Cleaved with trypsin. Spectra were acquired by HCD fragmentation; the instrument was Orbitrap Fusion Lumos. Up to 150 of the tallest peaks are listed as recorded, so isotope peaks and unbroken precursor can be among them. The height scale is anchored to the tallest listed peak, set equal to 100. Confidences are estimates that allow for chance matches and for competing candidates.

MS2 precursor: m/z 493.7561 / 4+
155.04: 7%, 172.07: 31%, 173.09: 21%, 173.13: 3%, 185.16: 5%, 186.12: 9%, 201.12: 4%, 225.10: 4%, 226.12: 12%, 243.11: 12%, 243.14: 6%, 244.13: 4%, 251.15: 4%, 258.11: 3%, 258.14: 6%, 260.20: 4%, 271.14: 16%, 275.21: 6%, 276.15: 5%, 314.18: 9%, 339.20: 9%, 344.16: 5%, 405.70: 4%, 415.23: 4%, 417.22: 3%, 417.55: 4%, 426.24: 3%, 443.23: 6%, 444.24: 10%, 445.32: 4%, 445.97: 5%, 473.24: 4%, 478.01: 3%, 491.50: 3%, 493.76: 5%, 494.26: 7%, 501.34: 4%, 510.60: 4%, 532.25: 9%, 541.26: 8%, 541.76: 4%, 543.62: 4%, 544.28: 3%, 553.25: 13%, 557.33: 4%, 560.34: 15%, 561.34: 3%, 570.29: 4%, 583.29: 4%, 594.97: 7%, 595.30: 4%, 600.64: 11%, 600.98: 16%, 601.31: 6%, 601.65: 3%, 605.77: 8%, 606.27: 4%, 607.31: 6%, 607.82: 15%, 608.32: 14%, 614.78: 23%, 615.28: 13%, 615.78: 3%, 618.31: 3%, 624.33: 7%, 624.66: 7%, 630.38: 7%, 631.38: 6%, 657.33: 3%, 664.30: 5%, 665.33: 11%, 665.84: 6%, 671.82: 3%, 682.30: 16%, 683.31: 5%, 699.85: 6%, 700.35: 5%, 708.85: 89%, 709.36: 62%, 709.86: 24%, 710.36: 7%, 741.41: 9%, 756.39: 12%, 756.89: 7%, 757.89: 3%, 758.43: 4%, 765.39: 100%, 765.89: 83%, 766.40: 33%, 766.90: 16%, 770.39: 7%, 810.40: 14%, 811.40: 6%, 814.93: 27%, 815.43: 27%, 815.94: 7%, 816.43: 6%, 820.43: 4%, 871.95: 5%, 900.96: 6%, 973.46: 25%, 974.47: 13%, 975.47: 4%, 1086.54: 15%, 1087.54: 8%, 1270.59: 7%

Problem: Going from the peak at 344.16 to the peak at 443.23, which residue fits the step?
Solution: The gap is 99.07, which matches valine (V), residue mass 99.07.

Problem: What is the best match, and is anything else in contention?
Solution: {"TAGNVLSDKLYKENYEK": "confident"}

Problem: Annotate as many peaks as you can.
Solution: {"172.07": "internal GN", "173.09": "b2", "173.13": "internal LS-CO", "201.12": "internal LS", "243.11": "internal AGN", "244.13": "internal DK", "258.14": "y2-H2O", "271.14": "internal GNV", "276.15": "y2", "344.16": "b4", "405.70": "y6^2", "415.23": "a5", "443.23": "b5", "444.24": "internal LSDK", "493.76": "prec^4", "510.60": "y12^3", "543.62": "y13^3", "553.25": "y4", "600.64": "y15^3", "600.98": "y15^3+i", "601.31": "y15^3+2i", "601.65": "y15^3+3i", "607.82": "y9^2", "608.32": "y9^2+i", "624.33": "y16^3", "624.66": "y16^3+i", "664.30": "y5-H2O", "665.33": "y10^2", "665.84": "y10^2+i", "682.30": "y5", "683.31": "y5+i", "699.85": "y11-H2O^2", "700.35": "y11-H2O^2+i", "708.85": "y11^2", "709.36": "y11^2+i", "709.86": "y11^2+2i", "710.36": "y11^2+3i", "756.39": "y12-H2O^2", "756.89": "y12-H2O^2+i", "765.39": "y12^2", "765.89": "y12^2+i", "766.40": "y12^2+2i", "766.90": "y12^2+3i", "810.40": "y6", "811.40": "y6+i", "814.93": "y13^2", "815.43": "y13^2+i", "815.94": "y13^2+2i", "816.43": "y13^2+3i", "871.95": "y14^2", "973.46": "y7", "974.47": "y7+i", "975.47": "y7+2i", "1086.54": "y8", "1087.54": "y8+i"}

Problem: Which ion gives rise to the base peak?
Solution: Peak at m/z 765.39, assigned y12^2: the last 12 residues (LSDKLYKENYEK), charge 2+.